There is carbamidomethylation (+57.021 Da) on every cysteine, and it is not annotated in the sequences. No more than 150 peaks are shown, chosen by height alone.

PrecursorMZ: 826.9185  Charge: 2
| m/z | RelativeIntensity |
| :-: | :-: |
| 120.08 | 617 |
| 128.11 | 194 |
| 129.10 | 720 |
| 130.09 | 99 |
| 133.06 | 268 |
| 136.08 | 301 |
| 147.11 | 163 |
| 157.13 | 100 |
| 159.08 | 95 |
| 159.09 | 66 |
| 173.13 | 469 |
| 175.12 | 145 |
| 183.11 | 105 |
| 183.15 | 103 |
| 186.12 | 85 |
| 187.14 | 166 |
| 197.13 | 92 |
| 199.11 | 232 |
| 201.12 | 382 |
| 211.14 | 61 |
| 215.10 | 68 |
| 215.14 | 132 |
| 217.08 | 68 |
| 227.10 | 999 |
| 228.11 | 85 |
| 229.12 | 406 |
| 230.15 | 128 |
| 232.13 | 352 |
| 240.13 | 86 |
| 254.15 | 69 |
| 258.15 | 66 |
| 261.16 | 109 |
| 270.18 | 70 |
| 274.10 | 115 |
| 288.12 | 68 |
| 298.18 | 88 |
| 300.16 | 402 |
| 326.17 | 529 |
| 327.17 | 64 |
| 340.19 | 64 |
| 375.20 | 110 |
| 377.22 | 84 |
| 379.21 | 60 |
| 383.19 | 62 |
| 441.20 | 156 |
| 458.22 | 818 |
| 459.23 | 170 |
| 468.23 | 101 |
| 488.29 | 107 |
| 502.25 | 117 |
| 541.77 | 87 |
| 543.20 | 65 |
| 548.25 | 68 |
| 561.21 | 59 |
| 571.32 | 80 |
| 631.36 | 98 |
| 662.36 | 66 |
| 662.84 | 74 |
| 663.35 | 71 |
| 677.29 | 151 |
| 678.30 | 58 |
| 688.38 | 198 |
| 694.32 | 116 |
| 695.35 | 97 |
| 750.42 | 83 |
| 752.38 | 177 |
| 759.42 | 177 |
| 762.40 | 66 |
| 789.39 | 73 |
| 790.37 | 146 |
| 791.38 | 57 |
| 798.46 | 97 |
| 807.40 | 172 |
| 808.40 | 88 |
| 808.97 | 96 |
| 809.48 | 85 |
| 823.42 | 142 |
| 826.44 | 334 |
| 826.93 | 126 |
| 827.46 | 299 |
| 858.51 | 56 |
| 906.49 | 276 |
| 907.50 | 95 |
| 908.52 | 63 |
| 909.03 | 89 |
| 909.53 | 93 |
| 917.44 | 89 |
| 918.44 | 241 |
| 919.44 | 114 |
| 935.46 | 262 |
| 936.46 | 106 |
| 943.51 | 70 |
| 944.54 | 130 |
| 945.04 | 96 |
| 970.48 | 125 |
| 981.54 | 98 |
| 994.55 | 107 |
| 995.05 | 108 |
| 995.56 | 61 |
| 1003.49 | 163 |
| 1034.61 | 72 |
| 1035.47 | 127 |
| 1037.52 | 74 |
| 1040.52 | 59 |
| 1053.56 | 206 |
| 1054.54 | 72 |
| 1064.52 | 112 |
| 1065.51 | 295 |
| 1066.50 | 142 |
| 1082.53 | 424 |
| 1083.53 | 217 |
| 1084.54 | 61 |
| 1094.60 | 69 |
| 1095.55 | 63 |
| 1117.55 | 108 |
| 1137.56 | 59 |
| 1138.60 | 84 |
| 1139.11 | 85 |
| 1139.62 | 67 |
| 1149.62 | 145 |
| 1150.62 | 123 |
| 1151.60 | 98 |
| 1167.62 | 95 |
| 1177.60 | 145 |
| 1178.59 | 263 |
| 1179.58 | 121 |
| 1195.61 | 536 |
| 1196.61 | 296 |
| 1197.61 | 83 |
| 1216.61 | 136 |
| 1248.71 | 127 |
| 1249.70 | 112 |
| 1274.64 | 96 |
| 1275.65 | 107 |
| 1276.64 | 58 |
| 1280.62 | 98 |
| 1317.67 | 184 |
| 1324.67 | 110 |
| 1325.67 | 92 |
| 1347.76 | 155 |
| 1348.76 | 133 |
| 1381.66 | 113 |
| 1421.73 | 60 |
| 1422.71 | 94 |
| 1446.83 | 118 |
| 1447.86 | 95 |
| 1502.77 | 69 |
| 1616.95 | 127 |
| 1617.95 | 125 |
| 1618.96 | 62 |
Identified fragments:
133.06 → y1
232.13 → y2
458.22 → y4
1274.64 → y11
379.21 → b3
694.32 → b6
807.40 → b7
935.46 → b8
468.23 → b8 2+
1082.53 → b9
541.77 → b9 2+
1195.61 → b10
215.10 → y2-NH3
441.20 → y4-NH3
548.25 → b5-NH3
677.29 → b6-NH3
789.39 → b7-H2O
790.37 → b7-NH3
917.44 → b8-H2O
918.44 → b8-NH3
1064.52 → b9-H2O
1065.51 → b9-NH3
1177.60 → b10-H2O
1178.59 → b10-NH3
1275.65 → b11-NH3
1502.77 → b13-H2O
752.38 → b13-NH3 2+
1054.54 → a9
1167.62 → a10
300.16 → internal-LGE
326.17 → internal-PEV
340.19 → internal-LPE
120.08 → immonium F
327.17 → internal-PEV isotope
459.23 → y4 isotope
791.38 → b7-NH3 isotope
808.40 → b7 isotope
919.44 → b8-NH3 isotope
936.46 → b8 isotope
1066.50 → b9-NH3 isotope
1083.53 → b9 isotope
1084.54 → b9 2nd isotope
1179.58 → b10-NH3 isotope
1196.61 → b10 isotope
1197.61 → b10 2nd isotope
Likeliest peptide: QHLGEEIQFLPEVN, 99%
Modifications: none
Chemical formula: C74H113N19O24
Precursor mass error: +1.1 ppm
Share of listed intensity explained: 38%
Measured neutral mass: 1651.822 Da
Probable second peptide in the scan: VTGDSEATVGLVVVDKGVYVLNNK (3+, m/z 826.11): y1 147.11, b2 201.12, b3 258.15, y2 261.16, y3 375.20, y4 488.29, y6 750.42, y10 1149.62, y12 1347.76, y13 1446.83, y15 1616.95

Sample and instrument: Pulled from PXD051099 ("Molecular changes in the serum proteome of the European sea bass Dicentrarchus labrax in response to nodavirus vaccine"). Organism of origin: Dicentrarchus labrax. Conditions of this sample: material: blood serum. Cleavage enzyme: trypsin. Mass spectrometer: Orbitrap Exploris 480.